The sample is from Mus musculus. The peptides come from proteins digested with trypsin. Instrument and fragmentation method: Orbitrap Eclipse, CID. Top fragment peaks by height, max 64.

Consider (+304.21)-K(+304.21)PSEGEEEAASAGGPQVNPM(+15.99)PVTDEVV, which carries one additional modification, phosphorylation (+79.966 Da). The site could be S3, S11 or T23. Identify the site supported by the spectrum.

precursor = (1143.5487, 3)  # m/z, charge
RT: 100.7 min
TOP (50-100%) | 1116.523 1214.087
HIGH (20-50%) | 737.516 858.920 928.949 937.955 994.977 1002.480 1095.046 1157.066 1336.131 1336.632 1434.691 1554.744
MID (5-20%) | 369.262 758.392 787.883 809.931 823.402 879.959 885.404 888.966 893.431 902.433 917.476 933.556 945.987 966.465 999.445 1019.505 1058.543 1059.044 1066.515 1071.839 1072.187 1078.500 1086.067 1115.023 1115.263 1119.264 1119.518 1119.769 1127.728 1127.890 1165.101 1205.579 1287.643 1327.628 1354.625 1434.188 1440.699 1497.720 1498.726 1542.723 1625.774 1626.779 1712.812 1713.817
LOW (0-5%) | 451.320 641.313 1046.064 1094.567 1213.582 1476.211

The modification must be on S3, not on S11, to fit b9++ at 823.402, b10++ at 858.920 and y17 at 1712.812. Judged by y9 at 1002.480, y10 at 1116.523 and b18++ at 1214.087, the fit is to S3 and not to T23. The modification is assigned to S3: (+304.21)-K(+304.21)PS(+79.97)EGEEEAASAGGPQVNPM(+15.99)PVTDEVV.

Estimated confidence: 99%
Fragment assignments: 758.392: y7 | 1002.480: y9 | 1116.523: y10 | 1440.699: y13 | 1497.720: y14 | 1554.744: y15 | 1625.774: y16 | 1712.812: y17 | 737.516: b1 | 369.262: b1++ | 787.883: b8++ | 823.402: b9++ | 858.920: b10++ | 902.433: b11++ | 937.955: b12++ | 966.465: b13++ | 994.977: b14++ | 1157.066: b17++ | 1214.087: b18++ | 1336.131: b20++ | 1434.188: b22++ | 809.931: b10-H3PO4++ | 893.431: b11-H2O++ | 888.966: b12-H3PO4++ | 928.949: b12-H2O++ | 917.476: b13-H3PO4++ | 945.987: b14-H3PO4++ | 1058.543: b16-H3PO4++ | 1165.101: b18-H3PO4++ | 1205.579: b18-NH3++ | 1327.628: b20-NH3++ | 1476.211: b23-NH3++ | 641.313: int PVTDEV | 1059.044: b16-H3PO4++ isotope | 1336.632: b20++ isotope | 1434.691: b22++ isotope | 1498.726: y14 isotope | 1626.779: y16 isotope | 1713.817: y17 isotope